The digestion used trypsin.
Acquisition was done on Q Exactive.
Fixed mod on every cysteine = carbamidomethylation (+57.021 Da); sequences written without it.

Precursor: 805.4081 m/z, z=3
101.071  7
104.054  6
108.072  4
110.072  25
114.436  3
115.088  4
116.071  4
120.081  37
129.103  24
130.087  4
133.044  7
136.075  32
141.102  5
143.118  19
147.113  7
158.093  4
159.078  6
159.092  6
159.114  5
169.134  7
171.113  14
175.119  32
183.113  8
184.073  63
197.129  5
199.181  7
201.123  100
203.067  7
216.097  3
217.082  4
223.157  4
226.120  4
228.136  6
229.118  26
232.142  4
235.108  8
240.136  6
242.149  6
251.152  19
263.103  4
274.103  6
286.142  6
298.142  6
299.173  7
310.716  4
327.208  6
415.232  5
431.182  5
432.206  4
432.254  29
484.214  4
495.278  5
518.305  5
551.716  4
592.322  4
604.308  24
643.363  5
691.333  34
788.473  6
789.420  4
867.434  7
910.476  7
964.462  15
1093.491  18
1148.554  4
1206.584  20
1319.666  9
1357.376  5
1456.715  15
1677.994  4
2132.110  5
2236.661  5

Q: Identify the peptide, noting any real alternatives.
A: DLSDAVMLIHLLECLSGDSLGR (prob. 99%)

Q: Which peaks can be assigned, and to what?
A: 201.123 -> a2; 691.333 -> y7; 175.119 -> y1; 432.254 -> y4; 229.118 -> b2; 110.072 -> imm(H); 604.308 -> y6; 1206.584 -> y11; 143.118 -> int. AV-28; 251.152 -> int. IH; 1093.491 -> y10; 1456.715 -> y13; 964.462 -> y9; 171.113 -> int. AV; 1319.666 -> y12; 203.067 -> int. SD; 133.044 -> imm(C(cam)); 274.103 -> int. SDA; 286.142 -> int. DAV; 104.054 -> imm(M); 298.142 -> b3-18; 431.182 -> b4; 495.278 -> int. MLIH; 415.232 -> y4-17; 158.093 -> y1-17; 223.157 -> int. IH-28; 232.142 -> y2

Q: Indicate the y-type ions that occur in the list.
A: y1, y2, y4, y6, y7, y9, y10, y11, y12 and y13.

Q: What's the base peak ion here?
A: mz=201.123; ion=a2; description=the first 2 residues (DL), charge 1+, minus CO

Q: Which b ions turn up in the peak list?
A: b2 and b4.